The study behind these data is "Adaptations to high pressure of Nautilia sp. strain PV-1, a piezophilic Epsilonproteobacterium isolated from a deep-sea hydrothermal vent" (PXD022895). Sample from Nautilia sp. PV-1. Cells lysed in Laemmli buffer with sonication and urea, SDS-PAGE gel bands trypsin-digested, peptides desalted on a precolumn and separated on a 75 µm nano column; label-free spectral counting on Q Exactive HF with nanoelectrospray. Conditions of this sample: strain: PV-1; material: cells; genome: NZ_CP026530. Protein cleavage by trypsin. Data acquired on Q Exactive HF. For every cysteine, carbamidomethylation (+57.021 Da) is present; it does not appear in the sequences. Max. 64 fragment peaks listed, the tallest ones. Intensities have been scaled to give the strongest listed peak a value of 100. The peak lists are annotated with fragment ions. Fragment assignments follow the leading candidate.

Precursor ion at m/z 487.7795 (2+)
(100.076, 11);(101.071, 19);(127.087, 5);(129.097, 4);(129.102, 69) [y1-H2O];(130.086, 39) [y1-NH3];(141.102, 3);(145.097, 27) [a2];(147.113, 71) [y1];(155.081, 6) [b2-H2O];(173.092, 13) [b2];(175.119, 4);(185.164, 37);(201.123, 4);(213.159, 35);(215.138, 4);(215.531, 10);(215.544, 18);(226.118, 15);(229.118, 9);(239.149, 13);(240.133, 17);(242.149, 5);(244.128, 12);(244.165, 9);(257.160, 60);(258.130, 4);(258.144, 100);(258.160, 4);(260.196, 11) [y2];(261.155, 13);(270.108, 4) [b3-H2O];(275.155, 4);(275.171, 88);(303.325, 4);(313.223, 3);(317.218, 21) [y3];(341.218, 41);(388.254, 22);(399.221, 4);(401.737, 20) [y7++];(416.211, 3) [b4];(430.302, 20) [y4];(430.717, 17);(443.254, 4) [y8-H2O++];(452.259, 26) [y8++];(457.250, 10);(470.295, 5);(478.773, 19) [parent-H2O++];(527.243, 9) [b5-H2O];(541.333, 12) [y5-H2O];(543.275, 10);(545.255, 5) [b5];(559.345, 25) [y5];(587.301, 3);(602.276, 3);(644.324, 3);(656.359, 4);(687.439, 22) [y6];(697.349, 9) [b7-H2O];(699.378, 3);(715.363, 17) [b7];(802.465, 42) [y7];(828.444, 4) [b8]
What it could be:
1. ATDKEIGIK, probability 99%
Elemental formula: C42H75N11O15; Precursor error: +0.0 ppm; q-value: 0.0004; Neutral mass: 973.544 Da; Order not fixed by the main ion series: none